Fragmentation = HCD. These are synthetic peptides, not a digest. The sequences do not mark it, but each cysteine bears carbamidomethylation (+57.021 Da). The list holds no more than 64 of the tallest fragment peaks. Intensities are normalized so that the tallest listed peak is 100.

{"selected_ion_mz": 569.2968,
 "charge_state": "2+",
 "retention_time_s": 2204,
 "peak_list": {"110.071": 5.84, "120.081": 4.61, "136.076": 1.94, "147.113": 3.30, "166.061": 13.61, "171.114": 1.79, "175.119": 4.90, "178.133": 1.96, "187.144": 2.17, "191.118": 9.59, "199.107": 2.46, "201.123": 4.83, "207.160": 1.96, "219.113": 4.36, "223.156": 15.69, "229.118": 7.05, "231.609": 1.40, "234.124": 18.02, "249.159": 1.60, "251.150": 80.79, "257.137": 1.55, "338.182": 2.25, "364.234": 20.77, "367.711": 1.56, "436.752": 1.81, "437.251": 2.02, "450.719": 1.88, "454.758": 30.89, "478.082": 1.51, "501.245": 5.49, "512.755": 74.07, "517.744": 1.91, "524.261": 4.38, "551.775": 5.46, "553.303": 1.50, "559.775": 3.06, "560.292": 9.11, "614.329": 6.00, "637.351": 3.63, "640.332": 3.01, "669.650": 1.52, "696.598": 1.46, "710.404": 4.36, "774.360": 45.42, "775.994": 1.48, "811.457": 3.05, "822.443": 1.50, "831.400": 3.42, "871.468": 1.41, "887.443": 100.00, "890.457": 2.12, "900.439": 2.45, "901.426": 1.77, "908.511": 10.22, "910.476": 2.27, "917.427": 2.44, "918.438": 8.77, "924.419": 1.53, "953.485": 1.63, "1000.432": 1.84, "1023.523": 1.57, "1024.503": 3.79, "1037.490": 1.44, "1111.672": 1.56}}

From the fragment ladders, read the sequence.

Since the precursor at m/z 569.2968 has charge 2+, its neutral mass is 1136.579 Da.

y series, read from the C-terminus, beginning at water plus a proton (19.018):
y1 175.119: +156.101 = R
y2 338.182: +163.063 = Y
y3 501.245: +163.063 = Y
y4 614.329: +113.084 = L/I
y5 774.360: +160.031 = C(+57.02)
y6 887.443: +113.083 = L/I
y7 1024.503: +137.060 = H
Between the last y ion and the whole peptide (MH+): 113.08 = L/I

b series, read from the N-terminus, starting from a proton (1.007):
b2 251.150: +250.143 = a gap consistent with H + L/I
b3 364.234: +113.084 = L/I
b4 524.261: +160.027 = C(+57.02)
b5 637.351: +113.090 = L/I
From the last b ion to the whole peptide (MH+ - H2O): 482.22 = a gap (residues unknown)

Matched peptide: LHICLYYR. Calculated mass: 1136.580 Da. Caveat: nothing in these steps tells L from I.

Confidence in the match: confident, 99%
Peak assignments: 175.119 = y1; 338.182 = y2; 501.245 = y3; 614.329 = y4; 774.360 = y5; 887.443 = y6; 1024.503 = y7; 512.755 = y7^2; 251.150 = b2; 364.234 = b3; 524.261 = b4; 637.351 = b5; 223.156 = a2; 560.292 = prec-18^2; 110.071 = immonium H; 136.076 = immonium Y